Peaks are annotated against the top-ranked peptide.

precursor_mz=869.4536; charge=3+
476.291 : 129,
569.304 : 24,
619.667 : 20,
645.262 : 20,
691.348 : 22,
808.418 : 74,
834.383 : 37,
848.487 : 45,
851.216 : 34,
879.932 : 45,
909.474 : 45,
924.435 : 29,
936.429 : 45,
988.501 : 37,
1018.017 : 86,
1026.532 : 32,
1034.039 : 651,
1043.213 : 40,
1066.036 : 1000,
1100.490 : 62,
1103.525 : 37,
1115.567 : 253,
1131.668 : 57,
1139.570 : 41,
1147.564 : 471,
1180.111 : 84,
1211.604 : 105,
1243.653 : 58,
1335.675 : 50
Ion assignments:
848.487 y7
909.474 y15^2
1066.036 y18^2 +PSE
1147.564 y19^2 +Y
1211.604 y20^2 +K
476.291 b4
879.932 b15^2
1103.525 b19^2
1034.039 y18-CH4SO^2
1115.567 y19-CH4SO^2
Assignment: AIKYPSEHRDVDSLM[+15.9949]SFVNLLR
Probability: 90%
Not ruled out: -
PTMs: oxidation on M15
Chemical formula: C115H184N32O35S
Theoretical neutral mass: 2605.3323 Da
Error: +2.6 ppm
Share of listed intensity explained: 77%
Bonds covered: 6 of 21
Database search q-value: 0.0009

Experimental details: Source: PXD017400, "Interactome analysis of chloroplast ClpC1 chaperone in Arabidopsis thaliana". The sample was sourced from Arabidopsis thaliana. The sample: material: rosette leaf, StrepTactin affinity eluate. The protease used was trypsin. The experiment used Q Exactive as its mass spectrometer.